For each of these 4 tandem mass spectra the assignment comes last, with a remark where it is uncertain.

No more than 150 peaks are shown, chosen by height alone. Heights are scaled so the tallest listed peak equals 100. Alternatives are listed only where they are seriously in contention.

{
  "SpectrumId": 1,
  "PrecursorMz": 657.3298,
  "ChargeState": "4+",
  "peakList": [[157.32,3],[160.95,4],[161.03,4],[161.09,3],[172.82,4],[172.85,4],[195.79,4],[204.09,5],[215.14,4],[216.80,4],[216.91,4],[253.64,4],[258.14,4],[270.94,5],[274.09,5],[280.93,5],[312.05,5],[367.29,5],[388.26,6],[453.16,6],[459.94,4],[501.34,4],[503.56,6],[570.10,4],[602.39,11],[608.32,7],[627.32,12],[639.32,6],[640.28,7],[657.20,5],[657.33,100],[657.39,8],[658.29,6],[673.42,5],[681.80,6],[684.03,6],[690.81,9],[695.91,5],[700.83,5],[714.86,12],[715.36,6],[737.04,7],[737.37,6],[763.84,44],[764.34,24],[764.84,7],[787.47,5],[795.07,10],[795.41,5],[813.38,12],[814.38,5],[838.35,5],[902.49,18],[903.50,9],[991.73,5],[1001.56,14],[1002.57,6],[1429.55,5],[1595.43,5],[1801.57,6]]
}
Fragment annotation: no ion series assigned
Sequences that fit: unknown

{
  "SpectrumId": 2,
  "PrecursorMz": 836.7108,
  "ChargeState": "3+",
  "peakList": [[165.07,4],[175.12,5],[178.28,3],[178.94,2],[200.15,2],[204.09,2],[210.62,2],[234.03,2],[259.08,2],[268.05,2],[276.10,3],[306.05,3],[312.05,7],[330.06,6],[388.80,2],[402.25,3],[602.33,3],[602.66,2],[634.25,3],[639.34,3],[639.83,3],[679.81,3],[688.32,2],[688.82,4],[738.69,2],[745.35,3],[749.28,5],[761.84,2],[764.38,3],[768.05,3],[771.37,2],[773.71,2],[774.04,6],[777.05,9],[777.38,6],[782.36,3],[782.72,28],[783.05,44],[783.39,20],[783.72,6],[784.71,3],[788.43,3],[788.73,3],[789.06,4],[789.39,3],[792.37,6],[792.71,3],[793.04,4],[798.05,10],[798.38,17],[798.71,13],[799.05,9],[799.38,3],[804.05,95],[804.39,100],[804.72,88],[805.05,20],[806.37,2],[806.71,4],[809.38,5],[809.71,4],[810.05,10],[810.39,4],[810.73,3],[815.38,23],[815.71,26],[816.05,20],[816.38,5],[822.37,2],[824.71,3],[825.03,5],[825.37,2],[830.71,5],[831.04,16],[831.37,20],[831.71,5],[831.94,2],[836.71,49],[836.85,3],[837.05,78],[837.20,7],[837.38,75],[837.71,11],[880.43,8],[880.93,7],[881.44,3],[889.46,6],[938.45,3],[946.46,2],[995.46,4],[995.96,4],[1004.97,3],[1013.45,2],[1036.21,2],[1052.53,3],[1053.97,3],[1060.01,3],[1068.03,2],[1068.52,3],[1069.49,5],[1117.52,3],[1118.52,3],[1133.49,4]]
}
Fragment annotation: 175.12 = y1+ | 259.08 = b2-NH3+ | 276.10 = b2+ | 402.25 = y3+ | 602.33 = y5+ | 634.25 = b5+ | 639.34 = y11-H3PO4++ | 639.83 = y11-H3PO4++ iso1 | 679.81 = b11-H3PO4++ | 688.32 = y11++ | 688.82 = y11++ iso1 | 749.28 = b6+ | 788.43 = y7+ | 804.05 = prec-H3PO4+++ | 804.39 = prec-H3PO4+++ iso1 | 804.72 = prec-H3PO4+++ iso2 | 805.05 = prec-H3PO4+++ iso3 | 815.38 = y13-NH3++ | 830.71 = prec-H2O+++ | 831.04 = prec-NH3+++ | 831.37 = prec-NH3+++ iso1 | 831.71 = prec-NH3+++ iso2 | 836.71 = prec+++ | 837.05 = prec+++ iso1 | 837.38 = prec+++ iso2 | 837.71 = prec+++ iso3 | 880.43 = y14++ | 880.93 = y14++ iso1 | 881.44 = y14++ iso2 | 946.46 = y16-H3PO4++ | 995.46 = y16++ | 995.96 = y16++ iso1 | 1004.97 = b17-H3PO4++ | 1052.53 = y9+ | 1068.03 = y18-H3PO4++ | 1068.52 = y18-H3PO4++ iso1 | 1069.49 = b9-CH4SO+ | 1133.49 = b9+
Sequences that fit:
- M[Oxidation]QKDDDIRDRS[Phospho]YTSVAELNR - 98%
PTMs: oxidation on M1 and phosphorylation on S11

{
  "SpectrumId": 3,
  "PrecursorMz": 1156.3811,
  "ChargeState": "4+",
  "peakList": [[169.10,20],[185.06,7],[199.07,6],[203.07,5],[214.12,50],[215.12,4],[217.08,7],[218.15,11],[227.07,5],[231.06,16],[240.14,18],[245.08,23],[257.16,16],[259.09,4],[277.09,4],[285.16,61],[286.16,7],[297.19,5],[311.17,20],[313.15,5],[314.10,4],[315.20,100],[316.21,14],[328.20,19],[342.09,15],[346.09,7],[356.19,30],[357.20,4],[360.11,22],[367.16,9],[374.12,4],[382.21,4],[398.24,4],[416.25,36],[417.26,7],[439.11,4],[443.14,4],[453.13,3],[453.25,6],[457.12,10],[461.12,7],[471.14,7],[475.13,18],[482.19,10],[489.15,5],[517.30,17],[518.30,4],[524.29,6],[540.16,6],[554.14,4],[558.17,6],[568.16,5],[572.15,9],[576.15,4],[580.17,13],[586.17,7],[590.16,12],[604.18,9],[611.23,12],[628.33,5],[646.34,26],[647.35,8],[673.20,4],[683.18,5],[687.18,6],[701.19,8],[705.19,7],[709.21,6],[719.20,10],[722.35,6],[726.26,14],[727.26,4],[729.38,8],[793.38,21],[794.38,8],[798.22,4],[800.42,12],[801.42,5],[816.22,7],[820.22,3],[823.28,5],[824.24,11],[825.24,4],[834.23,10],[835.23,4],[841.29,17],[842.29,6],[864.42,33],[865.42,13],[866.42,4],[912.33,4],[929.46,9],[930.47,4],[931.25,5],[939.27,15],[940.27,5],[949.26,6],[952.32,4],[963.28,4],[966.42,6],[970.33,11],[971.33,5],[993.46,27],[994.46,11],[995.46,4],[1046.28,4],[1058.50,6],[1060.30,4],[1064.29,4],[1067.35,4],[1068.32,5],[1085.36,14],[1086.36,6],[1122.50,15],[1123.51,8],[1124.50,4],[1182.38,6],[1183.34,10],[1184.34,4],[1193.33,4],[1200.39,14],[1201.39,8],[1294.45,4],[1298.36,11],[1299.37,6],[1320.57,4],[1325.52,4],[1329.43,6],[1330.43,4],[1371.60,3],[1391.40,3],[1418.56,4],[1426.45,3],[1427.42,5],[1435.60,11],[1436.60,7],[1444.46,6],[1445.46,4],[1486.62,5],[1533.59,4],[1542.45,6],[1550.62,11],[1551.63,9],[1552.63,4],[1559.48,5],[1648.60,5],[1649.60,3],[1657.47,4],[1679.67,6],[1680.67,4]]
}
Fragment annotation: 169.10 = internal AP | 203.07 = internal DD-CO | 214.12 = b3+ | 215.12 = b3+ iso1 | 217.08 = internal ED-CO | 218.15 = y2+ | 227.07 = internal ED-H2O | 231.06 = internal DD | 240.14 = internal AAP | 245.08 = internal ED | 257.16 = a4+ | 259.09 = internal EE | 277.09 = internal M[Oxidation]E | 285.16 = b4+ | 286.16 = b4+ iso1 | 297.19 = y3-H2O+ | 311.17 = internal AAAP | 315.20 = y3+ | 316.21 = y3+ iso1 | 328.20 = a5+ | 342.09 = internal DED-H2O | 346.09 = internal DDD | 356.19 = b5+ | 357.20 = b5+ iso1 | 360.11 = internal DED | 374.12 = internal EDE | 398.24 = y4-H2O+ | 416.25 = y4+ | 417.26 = y4+ iso1 | 453.25 = b6+ | 461.12 = internal DDDD | 475.13 = internal DEDD | 489.15 = internal EDED | 517.30 = y5+ | 518.30 = y5+ iso1 | 524.29 = b7+ | 580.17 = internal PAS[Phospho]ED | 628.33 = y6-H2O+ | 646.34 = y6+ | 647.35 = y6+ iso1 | 709.21 = internal PAS[Phospho]EDE | 722.35 = b9-H3PO4+ | 729.38 = y7-CH4SO+ | 793.38 = y7+ | 794.38 = y7+ iso1 | 800.42 = y8-CH4SO+ | 801.42 = y8-CH4SO+ iso1 | 864.42 = y8+ | 865.42 = y8+ iso1 | 866.42 = y8+ iso2 | 929.46 = y9-CH4SO+ | 930.47 = y9-CH4SO+ iso1 | 966.42 = b11-H3PO4+ | 993.46 = y9+ | 994.46 = y9+ iso1 | 995.46 = y9+ iso2 | 1058.50 = y10-CH4SO+ | 1122.50 = y10+ | 1123.51 = y10+ iso1 | 1124.50 = y10+ iso2 | 1294.45 = b13+ | 1320.57 = y12-H3PO4+ | 1325.52 = b14-H3PO4+ | 1418.56 = y12+ | 1435.60 = y13-H3PO4+ | 1436.60 = y13-H3PO4+ iso1 | 1550.62 = y14-H3PO4+ | 1551.63 = y14-H3PO4+ iso1 | 1552.63 = y14-H3PO4+ iso2 | 1648.60 = y14+ | 1649.60 = y14+ iso1 | 1679.67 = y15-H3PO4+ | 1680.67 = y15-H3PO4+ iso1
Sequences that fit:
- AAAAAPAS[Phospho]EDEDDEDDEDDEDDDDDEEDDS[Phospho]EEEAM[Oxidation]ETTPAK - 99%
PTMs: phosphorylation on S8, phosphorylation on S30 and oxidation on M35

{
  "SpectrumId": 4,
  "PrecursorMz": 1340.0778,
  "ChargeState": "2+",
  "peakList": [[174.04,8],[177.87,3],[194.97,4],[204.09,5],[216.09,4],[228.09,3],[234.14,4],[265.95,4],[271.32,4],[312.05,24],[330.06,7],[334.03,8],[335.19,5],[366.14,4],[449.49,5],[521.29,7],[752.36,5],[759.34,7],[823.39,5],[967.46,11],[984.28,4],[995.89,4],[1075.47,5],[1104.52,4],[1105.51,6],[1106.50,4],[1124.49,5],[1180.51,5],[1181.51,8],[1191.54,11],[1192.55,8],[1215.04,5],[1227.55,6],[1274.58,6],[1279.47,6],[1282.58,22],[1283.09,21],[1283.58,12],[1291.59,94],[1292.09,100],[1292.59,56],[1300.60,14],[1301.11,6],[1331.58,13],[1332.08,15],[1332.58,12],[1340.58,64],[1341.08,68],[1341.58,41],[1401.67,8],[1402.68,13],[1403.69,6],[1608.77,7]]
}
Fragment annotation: no ion series assigned
Sequences that fit: unknown

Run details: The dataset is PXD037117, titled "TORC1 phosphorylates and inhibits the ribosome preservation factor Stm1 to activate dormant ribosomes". Species in the dataset: Saccharomyces cerevisiae and Homo sapiens. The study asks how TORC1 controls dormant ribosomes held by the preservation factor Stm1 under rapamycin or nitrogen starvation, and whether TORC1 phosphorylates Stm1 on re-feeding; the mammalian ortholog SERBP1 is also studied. Source instrument: Orbitrap Fusion Lumos.